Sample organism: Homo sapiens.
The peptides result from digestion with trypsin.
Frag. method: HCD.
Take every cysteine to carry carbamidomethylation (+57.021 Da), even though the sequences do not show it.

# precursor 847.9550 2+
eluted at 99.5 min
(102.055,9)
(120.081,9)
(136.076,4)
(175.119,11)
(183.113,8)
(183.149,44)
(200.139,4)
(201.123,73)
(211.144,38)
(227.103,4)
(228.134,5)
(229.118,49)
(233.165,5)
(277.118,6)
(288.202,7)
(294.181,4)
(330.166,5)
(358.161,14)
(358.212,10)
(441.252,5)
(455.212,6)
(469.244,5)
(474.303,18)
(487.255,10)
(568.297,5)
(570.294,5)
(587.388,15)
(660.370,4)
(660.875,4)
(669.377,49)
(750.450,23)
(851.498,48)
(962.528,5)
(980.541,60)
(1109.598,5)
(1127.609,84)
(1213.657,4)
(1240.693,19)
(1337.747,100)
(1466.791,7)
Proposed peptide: N(deam)LEPLFETYLSVLR, near certain, 99%
Mods: deamidation on N1; Elemental formula: C79H123N17O24; Calculated mass: 1693.8927 Da; From protein: Keratin, type II cytoskeletal 4 (KRT4, P19013); Organism: Homo sapiens; Precursor neutral mass: 1693.895 Da; Residues the ladder does not order: N1-L2, S11-V12
Identified fragments:
m/z 102.055: immonium E
m/z 120.081: immonium F
m/z 136.076: immonium Y
m/z 175.119: y1+
m/z 183.149: int PL-CO
m/z 201.123: a2+
m/z 211.144: int PL
m/z 227.103: int EP
m/z 229.118: b2+
m/z 277.118: int FE
m/z 288.202: y2+
m/z 330.166: a3+
m/z 358.161: b3+
m/z 358.212: int PLF
m/z 455.212: b4+
m/z 474.303: y4+
m/z 487.255: int EPLF
m/z 568.297: b5+
m/z 587.388: y5+
m/z 660.370: y11-H2O++
m/z 660.875: y11-H2O++ isotope
m/z 669.377: y11++
m/z 750.450: y6+
m/z 851.498: y7+
m/z 962.528: y8-H2O+
m/z 980.541: y8+
m/z 1109.598: y9-H2O+
m/z 1127.609: y9+
m/z 1240.693: y10+
m/z 1337.747: y11+
m/z 1466.791: y12+